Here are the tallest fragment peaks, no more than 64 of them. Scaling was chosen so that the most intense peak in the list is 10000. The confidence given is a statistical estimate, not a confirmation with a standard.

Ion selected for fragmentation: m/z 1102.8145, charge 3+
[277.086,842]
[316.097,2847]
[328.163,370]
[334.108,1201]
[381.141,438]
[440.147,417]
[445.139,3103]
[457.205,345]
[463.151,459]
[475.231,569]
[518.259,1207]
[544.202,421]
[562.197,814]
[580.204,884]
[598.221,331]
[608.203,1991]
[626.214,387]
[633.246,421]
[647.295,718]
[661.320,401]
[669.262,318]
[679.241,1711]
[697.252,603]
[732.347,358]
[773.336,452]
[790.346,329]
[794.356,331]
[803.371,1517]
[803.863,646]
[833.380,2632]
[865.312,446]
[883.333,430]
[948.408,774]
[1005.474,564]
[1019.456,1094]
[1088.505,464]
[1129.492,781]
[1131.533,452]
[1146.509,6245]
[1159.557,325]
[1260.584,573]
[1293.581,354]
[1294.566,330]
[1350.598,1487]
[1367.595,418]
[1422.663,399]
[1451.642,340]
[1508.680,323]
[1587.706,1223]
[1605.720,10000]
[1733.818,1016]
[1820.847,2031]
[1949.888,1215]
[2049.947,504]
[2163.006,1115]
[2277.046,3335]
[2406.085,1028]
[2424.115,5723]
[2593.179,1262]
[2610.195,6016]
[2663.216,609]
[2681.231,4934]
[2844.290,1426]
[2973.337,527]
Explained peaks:
m/z 518.259: y4
m/z 647.295: y5 +E
m/z 833.380: y6 +W
m/z 948.408: y7 +D
m/z 1146.509: y9 +PT
m/z 1293.581: y10 +F
m/z 1350.598: y11 +G
m/z 1451.642: y12 +T
m/z 1508.680: y13 +G
m/z 1605.720: y14 +P
m/z 803.371: y14^2+
m/z 1733.818: y15 +K
m/z 1820.847: y16 +S
m/z 1949.888: y17 +E
m/z 2163.006: y19 +NV
m/z 2277.046: y20 +N
m/z 2424.115: y21 +F
m/z 2610.195: y22 +W
m/z 2681.231: y23 +A
m/z 2844.290: y24 +Y
m/z 1422.663: y24^2+
m/z 2973.337: y25 +E
m/z 334.108: b3 +EGM(+15.99)
m/z 463.151: b4 +E
m/z 626.214: b5 +Y
m/z 697.252: b6 +A
m/z 883.333: b7 +W
m/z 1129.492: b20^2+
m/z 1587.706: y14-H2O
m/z 794.356: y14-H2O^2+
m/z 2406.085: y21-H2O
m/z 2593.179: y22-NH3
m/z 2663.216: y23-H2O
m/z 316.097: b3-H2O
m/z 445.139: b4-H2O
m/z 608.203: b5-H2O
m/z 679.241: b6-H2O
m/z 865.312: b7-H2O
m/z 598.221: a5
m/z 277.086: M(+15.99)E internal
m/z 328.163: NNV internal
m/z 440.147: M(+15.99)EY internal
m/z 457.205: NNVE internal
m/z 475.231: FNNV internal
Possible identities:
#1 EGM(+15.99)EYAWFNNVESKPGTGFPTDWENQEK [high, 99%]
PTMs: oxidation on M3
Error: -0.9 ppm
Explained intensity: 88%
Bond coverage: 21 of 27
Source protein: nitrate reductase (quinone) (narH, A0A144I235)
Location: 34-61
Neutral mass: 3305.422 Da
Order not fixed by the main ion series: E1-M3, N10-V11, N25-K28

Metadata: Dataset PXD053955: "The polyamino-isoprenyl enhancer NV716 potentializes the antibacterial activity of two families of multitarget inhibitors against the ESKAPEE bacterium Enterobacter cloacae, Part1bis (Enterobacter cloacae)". organism=Enterobacter cloacae. Recorded for this sample: strain: ATCC 23355; material: cell lysate; extract: streptavidin enrichment of click-labelled proteins. The proteins underwent trypsin digestion. The data come from Q Exactive Plus. Fragment peaks have been charge-reduced to 1+ wherever their charge could be determined.